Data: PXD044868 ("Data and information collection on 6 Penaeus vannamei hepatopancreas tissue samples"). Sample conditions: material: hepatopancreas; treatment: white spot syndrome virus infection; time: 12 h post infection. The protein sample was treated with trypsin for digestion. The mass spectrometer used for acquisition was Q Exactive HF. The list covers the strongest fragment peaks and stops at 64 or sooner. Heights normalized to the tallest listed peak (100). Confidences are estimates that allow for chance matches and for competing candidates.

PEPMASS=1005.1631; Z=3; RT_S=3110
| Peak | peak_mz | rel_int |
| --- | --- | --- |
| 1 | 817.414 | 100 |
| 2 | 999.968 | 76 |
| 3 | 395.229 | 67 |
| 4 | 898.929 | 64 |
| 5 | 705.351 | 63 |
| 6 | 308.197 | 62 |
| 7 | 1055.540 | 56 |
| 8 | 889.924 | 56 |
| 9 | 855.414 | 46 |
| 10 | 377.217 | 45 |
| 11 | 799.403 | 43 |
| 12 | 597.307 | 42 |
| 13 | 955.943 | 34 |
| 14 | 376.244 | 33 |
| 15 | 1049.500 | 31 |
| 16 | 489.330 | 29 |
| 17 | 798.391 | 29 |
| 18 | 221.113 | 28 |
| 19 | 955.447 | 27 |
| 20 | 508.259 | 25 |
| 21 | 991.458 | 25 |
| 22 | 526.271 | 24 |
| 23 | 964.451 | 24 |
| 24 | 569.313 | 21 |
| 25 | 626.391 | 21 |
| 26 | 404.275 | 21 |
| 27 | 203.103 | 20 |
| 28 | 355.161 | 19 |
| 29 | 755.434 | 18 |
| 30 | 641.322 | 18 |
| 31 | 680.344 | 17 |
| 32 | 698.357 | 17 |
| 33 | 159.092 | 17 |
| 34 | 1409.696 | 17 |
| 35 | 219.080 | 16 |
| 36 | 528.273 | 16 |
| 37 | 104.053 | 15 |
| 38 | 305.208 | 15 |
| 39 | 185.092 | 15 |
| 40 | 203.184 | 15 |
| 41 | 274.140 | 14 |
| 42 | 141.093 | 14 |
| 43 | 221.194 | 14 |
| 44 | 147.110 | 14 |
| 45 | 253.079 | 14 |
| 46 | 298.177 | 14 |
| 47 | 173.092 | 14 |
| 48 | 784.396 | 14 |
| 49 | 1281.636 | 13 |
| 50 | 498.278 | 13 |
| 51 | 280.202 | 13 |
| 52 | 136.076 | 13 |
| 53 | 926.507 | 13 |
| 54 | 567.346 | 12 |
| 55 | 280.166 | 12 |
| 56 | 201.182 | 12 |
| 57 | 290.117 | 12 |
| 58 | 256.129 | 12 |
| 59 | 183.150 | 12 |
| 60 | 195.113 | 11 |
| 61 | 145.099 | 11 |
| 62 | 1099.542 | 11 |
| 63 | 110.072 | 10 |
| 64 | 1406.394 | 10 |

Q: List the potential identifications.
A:
- (itraq8)-AIHEGNEPEQWNSMAVVPPISMATT 99%

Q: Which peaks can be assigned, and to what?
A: 104.053 Imm-M; 110.072 Imm-H; 159.092 Imm-W; 173.092 int AT; 195.113 int PP; 203.103 y2-H2O+; 219.080 int SM; 221.113 y2+; 274.140 y3-H2O+; 280.166 int PIS-H2O; 290.117 int SMA; 298.177 int PIS; 308.197 int PPI; 355.161 int PEQ; 395.229 int PPIS; 489.330 b2+; 526.271 int PPISM; 528.273 b7++; 597.307 int PPISMA; 626.391 b3+; 641.322 b9++; 705.351 b10++; 755.434 b4+; 798.391 b11++; 799.403 y8-H2O+; 817.414 y8+; 855.414 b12++; 889.924 b13-H2O++; 898.929 b13++; 926.507 b6+; 955.447 b14-H2O++; 955.943 b14-NH3++; 964.451 b14++; 991.458 b15-NH3++; 999.968 b15++; 1049.500 b16++; 1055.540 b7+; 1281.636 b9+; 1409.696 b10+

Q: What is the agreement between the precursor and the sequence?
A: The calculated value is m/z 1005.1615, and the resulting error is +1.5 ppm.